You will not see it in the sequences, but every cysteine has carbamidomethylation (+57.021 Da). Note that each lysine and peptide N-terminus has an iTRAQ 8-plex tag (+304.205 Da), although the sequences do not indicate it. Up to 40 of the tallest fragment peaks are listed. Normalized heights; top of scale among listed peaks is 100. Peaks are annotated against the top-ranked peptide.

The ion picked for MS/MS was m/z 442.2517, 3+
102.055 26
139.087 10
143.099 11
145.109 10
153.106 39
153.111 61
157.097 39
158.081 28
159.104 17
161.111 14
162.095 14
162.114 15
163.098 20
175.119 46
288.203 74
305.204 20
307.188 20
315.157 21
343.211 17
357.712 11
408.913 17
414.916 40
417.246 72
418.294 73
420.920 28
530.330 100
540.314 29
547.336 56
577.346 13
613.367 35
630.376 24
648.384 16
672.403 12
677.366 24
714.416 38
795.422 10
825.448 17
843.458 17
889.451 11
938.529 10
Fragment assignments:
y4+: 530.330
y2+: 288.203
b1+: 418.294
y3+: 417.246
b2+: 547.336
y1+: 175.119
y6-CH4SO+: 714.416
y5-CH4SO+: 613.367
parent-CH4SO+++: 420.920
E immonium: 102.055
y5+: 677.366
b3-H2O+: 630.376
y7-CH4SO+: 843.458
b3+: 648.384
y7-H2O+: 889.451
b4+: 795.422
Best candidate: LETM(+15.99)IEIR
Confidence in the match: secure, 99%
Close rivals: none in contention
Modifications: oxidation on M4
Molecular formula: C50[13C]7H101N14[15N]O18S
Precursor error: -3.2 ppm
Neutral mass: 1323.733 Da
Residues the ladder does not order: none

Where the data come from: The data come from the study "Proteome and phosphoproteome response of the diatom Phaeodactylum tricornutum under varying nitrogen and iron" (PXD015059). Origin (species): Phaeodactylum tricornutum. The sample: material: cells; fraction: fraction 4. Spectra were acquired on LTQ Orbitrap Velos.